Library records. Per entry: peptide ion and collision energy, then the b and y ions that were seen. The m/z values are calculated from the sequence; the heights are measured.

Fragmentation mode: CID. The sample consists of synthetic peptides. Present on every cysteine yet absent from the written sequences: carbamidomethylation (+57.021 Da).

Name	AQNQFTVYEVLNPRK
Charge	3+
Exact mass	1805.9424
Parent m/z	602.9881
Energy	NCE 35
200.103;4 = b2
303.214;1 = y2
314.146;1 = b3
314.200;1 = y5(2+)
363.735;1 = y6(2+)
400.267;1 = y3
428.256;1 = y7(2+)
442.204;1 = b4
509.788;2 = y8(2+)
514.310;1 = y4
559.322;2 = y9(2+)
589.273;2 = b5
609.846;1 = y10(2+)
627.394;1 = y5
683.380;12 = y11(2+)
690.321;1 = b6
726.462;1 = y6
747.409;10 = y12(2+)
789.389;1 = b7
804.431;100 = y13(2+)
830.926;1 = b14(2+)
855.505;1 = y7
868.460;1 = y14(2+)
952.452;1 = b8
1018.568;1 = y8
1081.495;1 = b9
1117.636;1 = y9
1180.563;1 = b10
1218.684;1 = y10
1293.647;1 = b11
1365.753;1 = y11

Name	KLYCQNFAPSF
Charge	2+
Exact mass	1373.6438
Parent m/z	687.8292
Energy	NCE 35
242.186;1 = b2
253.118;3 = y2
350.171;48 = y3
404.195;1 = b6(2+)
405.250;1 = b3
421.208;7 = y4
477.729;1 = b7(2+)
513.247;1 = b8(2+)
561.774;3 = b9(2+)
565.280;1 = b4
568.277;1 = y5
605.290;10 = b10(2+)
693.339;1 = b5
807.382;2 = b6
810.378;1 = y7
954.450;11 = b7
970.409;2 = y8
1025.487;100 = b8
1122.540;1 = b9
1133.472;1 = y9
1209.572;1 = b10
1246.556;1 = y10

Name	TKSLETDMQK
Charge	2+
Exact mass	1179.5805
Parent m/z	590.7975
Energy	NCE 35
230.150;19 = b2
275.171;2 = y2
280.158;1 = b5(2+)
317.182;4 = b3
376.168;1 = y6(2+)
388.195;1 = b7(2+)
406.212;20 = y3
430.266;4 = b4
453.715;1 = b8(2+)
476.226;1 = y8(2+)
521.239;5 = y4
540.274;7 = y9(2+)
559.309;10 = b5
622.286;15 = y5
660.356;3 = b6
751.329;18 = y6
775.383;19 = b7
864.413;21 = y7
906.424;4 = b8
951.445;100 = y8
1034.482;8 = b9
1079.540;1 = y9

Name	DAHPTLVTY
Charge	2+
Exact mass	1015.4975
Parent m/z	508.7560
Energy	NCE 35
182.081;37 = y1
187.071;1 = b2
211.095;1 = b4(2+)
283.129;71 = y2
318.161;1 = b6(2+)
324.130;2 = b3
367.695;1 = b7(2+)
382.197;7 = y3
415.724;1 = y7(2+)
418.219;24 = b8(2+)
421.183;1 = b4
495.281;1 = y4
522.231;1 = b5
596.329;1 = y5
635.315;11 = b6
693.382;1 = y6
734.383;100 = b7
830.441;1 = y7
835.431;85 = b8

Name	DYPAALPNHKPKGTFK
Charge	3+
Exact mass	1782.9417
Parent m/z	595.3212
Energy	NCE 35
198.118;1 = y3(2+)
279.098;4 = b2
294.181;1 = y2
339.203;2 = y6(2+)
376.150;1 = b3
395.229;1 = y3
403.250;3 = y7(2+)
447.187;2 = b4
452.250;1 = y4
490.235;2 = b9(2+)
518.225;7 = b5
528.801;5 = y9(2+)
554.283;3 = b10(2+)
577.327;26 = y10(2+)
580.345;5 = y5
631.309;6 = b6
633.870;11 = y11(2+)
669.388;18 = y12(2+)
677.398;3 = y6
695.367;1 = b13(2+)
704.907;22 = y13(2+)
728.361;1 = b7
753.433;100 = y14(2+)
805.493;1 = y7
819.425;5 = b15(2+)
842.404;1 = b8
942.552;1 = y8
979.463;1 = b9
1056.595;1 = y9
1107.558;1 = b10
1153.648;1 = y10
1337.769;1 = y12